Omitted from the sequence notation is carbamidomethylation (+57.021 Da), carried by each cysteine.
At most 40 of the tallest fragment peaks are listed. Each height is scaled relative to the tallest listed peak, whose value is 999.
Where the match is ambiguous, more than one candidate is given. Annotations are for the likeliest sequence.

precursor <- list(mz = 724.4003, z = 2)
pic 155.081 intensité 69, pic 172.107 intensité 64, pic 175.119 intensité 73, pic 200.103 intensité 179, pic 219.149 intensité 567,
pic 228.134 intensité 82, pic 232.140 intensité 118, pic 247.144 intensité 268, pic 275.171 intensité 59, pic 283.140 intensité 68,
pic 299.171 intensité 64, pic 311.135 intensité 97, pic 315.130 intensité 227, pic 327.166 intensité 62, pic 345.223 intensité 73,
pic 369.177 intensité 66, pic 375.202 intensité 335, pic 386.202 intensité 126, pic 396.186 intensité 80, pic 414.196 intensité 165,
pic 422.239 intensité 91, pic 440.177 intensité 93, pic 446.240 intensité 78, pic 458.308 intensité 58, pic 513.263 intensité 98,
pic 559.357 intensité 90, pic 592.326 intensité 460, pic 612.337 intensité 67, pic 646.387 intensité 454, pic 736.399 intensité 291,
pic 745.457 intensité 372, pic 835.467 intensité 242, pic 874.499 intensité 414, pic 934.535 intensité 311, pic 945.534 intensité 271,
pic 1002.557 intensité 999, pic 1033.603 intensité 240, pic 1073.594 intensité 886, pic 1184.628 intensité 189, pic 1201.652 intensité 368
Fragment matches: y1 +R 175.119; y2 +G 232.140; y3 +L 345.223; y4 +L 458.308; y5 +T 559.357; y6 +S 646.387; y7 +V 745.457; y8 +E 874.499; y9 +A 945.534; y10 +G 1002.557; y11 +A 1073.594; y12 +Q 1201.652; b2 +FV 247.144; b3 +Q 375.202; b4 +A 446.240; y12-NH3 1184.628; y12-H2O 2+ 592.326; a2 219.149; internal-QA-CO 172.107; internal-QA 200.103; internal-VQ 228.134; internal-VQA 299.171
Top candidate: FVQAGAEVSTLLGR (0.99)
Formula: C64H106N18O20
Precursor error: +2.0 ppm
Intensity explained: 73%
Bonds covered: 12 of 13
Source protein: ATP synthase subunit beta (atpD, O67828)
Position in protein: 262-275
Observed mass: 1446.786 Da

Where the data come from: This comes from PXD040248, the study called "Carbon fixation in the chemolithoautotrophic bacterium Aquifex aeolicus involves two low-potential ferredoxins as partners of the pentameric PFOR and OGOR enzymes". The sample analysed here came from Aquifex aeolicus. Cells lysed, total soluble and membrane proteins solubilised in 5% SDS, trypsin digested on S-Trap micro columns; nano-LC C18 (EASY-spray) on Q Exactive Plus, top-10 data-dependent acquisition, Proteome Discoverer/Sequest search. Conditions of this sample: strain: VF5; material: cells; medium: SME mineral medium with thiosulfate under H2/CO2; time: late exponential phase; extract: total protein extract (5% SDS), S-Trap digestion. Protease for the digest: trypsin. MS2 fragmentation method: HCD.